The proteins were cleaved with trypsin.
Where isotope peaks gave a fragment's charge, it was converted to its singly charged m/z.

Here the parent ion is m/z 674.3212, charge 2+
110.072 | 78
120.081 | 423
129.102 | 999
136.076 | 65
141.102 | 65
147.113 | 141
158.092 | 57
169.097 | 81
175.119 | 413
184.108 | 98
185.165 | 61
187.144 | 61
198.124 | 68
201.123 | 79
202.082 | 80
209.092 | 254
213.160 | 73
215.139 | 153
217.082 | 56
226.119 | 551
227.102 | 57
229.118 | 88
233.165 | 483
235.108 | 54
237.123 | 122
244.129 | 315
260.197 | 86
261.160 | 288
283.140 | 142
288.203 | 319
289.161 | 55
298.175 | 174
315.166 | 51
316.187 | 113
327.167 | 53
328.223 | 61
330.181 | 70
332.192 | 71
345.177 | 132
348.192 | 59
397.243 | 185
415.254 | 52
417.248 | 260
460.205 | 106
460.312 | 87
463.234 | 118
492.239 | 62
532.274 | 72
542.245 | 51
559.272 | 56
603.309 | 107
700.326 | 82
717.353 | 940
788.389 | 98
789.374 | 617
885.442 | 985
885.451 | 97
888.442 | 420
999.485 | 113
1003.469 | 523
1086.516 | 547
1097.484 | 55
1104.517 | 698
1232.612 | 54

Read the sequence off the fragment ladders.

Neutral mass 1346.628 Da (precursor m/z 674.3212, 2+).

With water plus a proton (19.018) as the starting point, the y ladder from the C-terminus reads:
y1 175.119: +156.101 = R
y2 288.203: +113.084 = L/I
y3 417.248: +129.045 = E
y4 532.274: +115.026 = D
y5 603.309: +71.035 = A
y? 789.374: +186.065 = maybe W, or A + D, or E + G; order not shown
y? 888.442: +99.068 = V
y? 1003.469: +115.027 = D
y? 1104.517: +101.048 = T
y? 1232.612: +128.095 = K
The gap from the last y ion to the whole peptide (MH+) is 115.02, which corresponds to D

The b ions, taken from the N-terminus, build up from a proton (1.007):
b2 244.129: +243.122 = maybe D + K, or R + S; order not shown
b3 345.177: +101.048 = T
b4 460.205: +115.028 = D
b5 559.272: +99.067 = V

Result: DKTDV<186.065>ADELR, incomplete where a mass is shown. L stands for leucine or isoleucine, which have the same mass.

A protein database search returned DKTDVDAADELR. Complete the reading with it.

Gap 186.065 -> DA (186.064)
The whole peptide comes to 1346.631 Da, against 1346.628 measured.

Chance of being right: 99%
Fragment matches: 158.092 = y1-NH3 | 175.119 = y1 | 217.082 = TD internal | 226.119 = b2-H2O | 227.102 = b2-NH3 | 244.129 = b2 | 288.203 = y2 | 327.167 = b3-H2O | 345.177 = b3 | 417.248 = y3 | 460.205 = b4 | 532.274 = y4 | 542.245 = b5-NH3 | 559.272 = b5 | 603.309 = y5 | 789.374 = y7 | 888.442 = y8 | 1003.469 = y9 | 1086.516 = y10-H2O | 1104.517 = y10 | 1232.612 = y11